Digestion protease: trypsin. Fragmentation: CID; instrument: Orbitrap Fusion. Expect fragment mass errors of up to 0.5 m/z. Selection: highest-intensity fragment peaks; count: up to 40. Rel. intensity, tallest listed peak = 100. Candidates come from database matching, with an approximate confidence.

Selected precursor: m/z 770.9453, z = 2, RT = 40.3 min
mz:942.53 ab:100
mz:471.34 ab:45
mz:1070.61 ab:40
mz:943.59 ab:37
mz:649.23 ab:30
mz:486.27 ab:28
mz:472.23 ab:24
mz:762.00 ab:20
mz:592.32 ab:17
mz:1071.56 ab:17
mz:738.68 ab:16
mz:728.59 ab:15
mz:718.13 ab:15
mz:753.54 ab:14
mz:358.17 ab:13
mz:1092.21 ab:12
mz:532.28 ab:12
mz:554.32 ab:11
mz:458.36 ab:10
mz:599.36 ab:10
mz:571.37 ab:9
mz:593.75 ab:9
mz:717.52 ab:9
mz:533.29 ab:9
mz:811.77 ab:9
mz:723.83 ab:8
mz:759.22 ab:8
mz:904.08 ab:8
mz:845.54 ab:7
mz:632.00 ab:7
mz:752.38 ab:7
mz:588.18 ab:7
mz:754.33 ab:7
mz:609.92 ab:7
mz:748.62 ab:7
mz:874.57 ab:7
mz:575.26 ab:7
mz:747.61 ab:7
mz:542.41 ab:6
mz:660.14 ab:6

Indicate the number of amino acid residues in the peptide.
Residue count: 16.

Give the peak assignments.
358.17 -> b3+, 458.36 -> y4-NH3+, 471.34 -> b4+, 532.28 -> y5+, 571.37 -> a6+, 592.32 -> y13++, 599.36 -> b6+, 649.23 -> y14++, 717.52 -> y7+, 753.54 -> b8+, 762.00 -> precursor-H2O++, 845.54 -> y9+, 942.53 -> y10+, 943.59 -> y10+ isotope, 1070.61 -> y12+, 1071.56 -> y12+ isotope

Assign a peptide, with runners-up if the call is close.
MILLGAPGAGKGTQAR - almost certain

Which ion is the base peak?
m/z 942.53 represents y10+, namely the last 10 residues (PGAGKGTQAR), charge 1+.

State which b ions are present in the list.
b3, b4, b6 and b8.

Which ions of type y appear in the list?
y5, y7, y9, y10, y12, y13 and y14.

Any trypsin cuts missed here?
1 altogether: after K11.